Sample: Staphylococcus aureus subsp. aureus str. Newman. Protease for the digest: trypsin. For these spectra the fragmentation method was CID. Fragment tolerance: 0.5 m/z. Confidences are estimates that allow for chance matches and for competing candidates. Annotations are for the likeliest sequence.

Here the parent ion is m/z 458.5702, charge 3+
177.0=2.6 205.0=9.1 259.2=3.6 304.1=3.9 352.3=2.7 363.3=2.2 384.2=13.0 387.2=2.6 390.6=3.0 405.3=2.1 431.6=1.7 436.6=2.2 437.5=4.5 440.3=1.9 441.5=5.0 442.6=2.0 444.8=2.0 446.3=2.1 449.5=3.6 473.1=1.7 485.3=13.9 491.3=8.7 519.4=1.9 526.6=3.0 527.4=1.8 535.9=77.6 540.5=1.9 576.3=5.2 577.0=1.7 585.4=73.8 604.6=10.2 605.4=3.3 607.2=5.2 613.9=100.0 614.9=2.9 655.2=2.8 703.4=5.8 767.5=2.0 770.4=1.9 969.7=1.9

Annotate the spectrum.
363.3 (y3), 491.3 (y4), 767.5 (y6), 384.2 (y6²⁺), 485.3 (y8²⁺), 535.9 (y9²⁺), 585.4 (y10²⁺), 613.9 (y11²⁺), 205.0 (b2), 304.1 (b3), 607.2 (b6), 576.3 (y10-H2O²⁺), 387.2 (b4-H2O), 177.0 (a2)

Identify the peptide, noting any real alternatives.
* FGVTSDYLQHAK[Label:13C(6)15N(2)]	99%

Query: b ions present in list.
b2, b3 and b6.

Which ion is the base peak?
m/z 613.9 corresponds to y11²⁺, i.e. the last 11 residues (GVTSDYLQHAK), charge 2+.

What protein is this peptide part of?
Glutamate synthase, large subunit (gltB, A0A0H3KEH4), residues 912 to 923.

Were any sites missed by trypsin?
There are none.